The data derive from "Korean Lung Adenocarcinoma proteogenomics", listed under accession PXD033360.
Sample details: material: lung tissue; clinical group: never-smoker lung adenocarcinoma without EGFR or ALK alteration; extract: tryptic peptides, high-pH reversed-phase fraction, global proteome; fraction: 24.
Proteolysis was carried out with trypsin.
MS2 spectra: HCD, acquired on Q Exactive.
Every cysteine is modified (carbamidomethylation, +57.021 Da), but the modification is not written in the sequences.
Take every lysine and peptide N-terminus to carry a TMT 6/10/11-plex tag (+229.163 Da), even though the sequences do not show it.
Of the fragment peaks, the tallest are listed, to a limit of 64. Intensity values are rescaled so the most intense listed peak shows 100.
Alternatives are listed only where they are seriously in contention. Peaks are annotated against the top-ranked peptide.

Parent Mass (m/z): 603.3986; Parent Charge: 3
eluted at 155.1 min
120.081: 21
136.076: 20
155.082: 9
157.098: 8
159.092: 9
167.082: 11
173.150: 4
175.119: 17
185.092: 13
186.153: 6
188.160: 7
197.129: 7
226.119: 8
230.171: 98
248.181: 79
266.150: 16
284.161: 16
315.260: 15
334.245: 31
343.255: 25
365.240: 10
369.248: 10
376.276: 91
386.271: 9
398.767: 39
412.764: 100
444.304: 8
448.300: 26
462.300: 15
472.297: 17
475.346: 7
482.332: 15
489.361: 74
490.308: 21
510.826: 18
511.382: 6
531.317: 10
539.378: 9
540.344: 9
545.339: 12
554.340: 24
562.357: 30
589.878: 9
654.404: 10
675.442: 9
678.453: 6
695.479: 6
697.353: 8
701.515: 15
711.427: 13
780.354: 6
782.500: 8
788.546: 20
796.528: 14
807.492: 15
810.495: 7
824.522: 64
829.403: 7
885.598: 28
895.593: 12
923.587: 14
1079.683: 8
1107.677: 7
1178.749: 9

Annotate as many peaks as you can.
376.276  y1
489.361  y2
701.515  y4
788.546  y5
885.598  y6
386.271  b1
695.479  b4
824.522  b5
412.764  b5^2
923.587  b6
462.300  b6^2
510.826  b7^2
1107.677  b8
554.340  b8^2
482.332  b2-NH3
678.453  b4-NH3
807.492  b5-NH3
545.339  b8-H2O^2
796.528  a5
895.593  a6
1079.683  a8
157.098  internal-PS-CO
167.082  internal-PS-H2O
185.092  internal-PS
197.129  internal-PV
266.150  internal-VPS-H2O
284.161  internal-VPS
230.171  cleaved tag

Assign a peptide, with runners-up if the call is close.
RLPVEVPSVILK (prob. 99%)

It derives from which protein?
Constitutive coactivator of PPAR-gamma-like protein 2 (FAM120C, Q9NX05), residues 683 to 694.

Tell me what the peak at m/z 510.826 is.
The ion b7^2 gives the peak at m/z 510.826; it corresponds to the first 7 residues (RLPVEVP), charge 2+.

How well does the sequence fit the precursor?
The theoretical m/z is 603.3973, which gives an error of +2.1 ppm.

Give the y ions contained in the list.
y1, y2, y4, y5 and y6.